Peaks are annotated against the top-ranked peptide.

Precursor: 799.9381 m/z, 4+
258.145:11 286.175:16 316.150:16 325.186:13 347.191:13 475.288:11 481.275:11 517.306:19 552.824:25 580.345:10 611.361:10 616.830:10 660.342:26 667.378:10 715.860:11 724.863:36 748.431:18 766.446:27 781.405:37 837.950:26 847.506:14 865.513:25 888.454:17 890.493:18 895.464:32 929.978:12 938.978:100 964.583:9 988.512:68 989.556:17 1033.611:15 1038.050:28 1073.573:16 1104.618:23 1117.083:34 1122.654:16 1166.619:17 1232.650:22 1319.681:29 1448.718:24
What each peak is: 347.19 is y3 +AEK, 475.29 is y4 +K, 890.49 is y8, 989.56 is y9 +V, 1232.65 is y12 +GAD, 616.83 is y12++, 1319.68 is y13 +S, 660.34 is y13++, 1448.72 is y14 +E, 724.86 is y14++, 781.41 is y15++ +L, 837.95 is y16++ +L, 895.46 is y17++ +D, 938.98 is y18++ +S, 988.51 is y19++ +V, 1038.05 is y20++ +V, 1073.57 is y21++ +A, 1117.08 is y22++ +S, 1166.62 is y23++ +V, 286.18 is b3 +LAT, 667.38 is b7, 766.45 is b8 +V, 865.51 is b9 +V, 964.58 is b10 +V, 1122.65 is b12 +SA, 258.15 is y2-H2O, 715.86 is y14-H2O++, 929.98 is y18-H2O++, 748.43 is b8-H2O, 847.51 is b9-H2O, 1033.61 is b11-H2O, 316.15 is int SDL, 325.19 is int PVQ, 481.28 is int PVQGV, 580.35 is int PVQGVV
Putative peptide: LATPVQGVVVSAVVSDLLESGADVSEAKKAEK (prob. 99%)
Modified residues: none
Formula: C139H238N36O49
Matched intensity: 89%
Cleavages seen: 19 of 31
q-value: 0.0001
Precursor neutral mass: 3195.723 Da
Residues the ladder does not order: L1-T3, P4-G7, G21-D23, S25-K28, A30-K32

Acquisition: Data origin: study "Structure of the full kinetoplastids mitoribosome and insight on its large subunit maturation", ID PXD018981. Organisms in this study: Leishmania tarentolae and Trypanosoma cruzi cruzi. Protease for the digest: trypsin. Spectrometer: Q Exactive.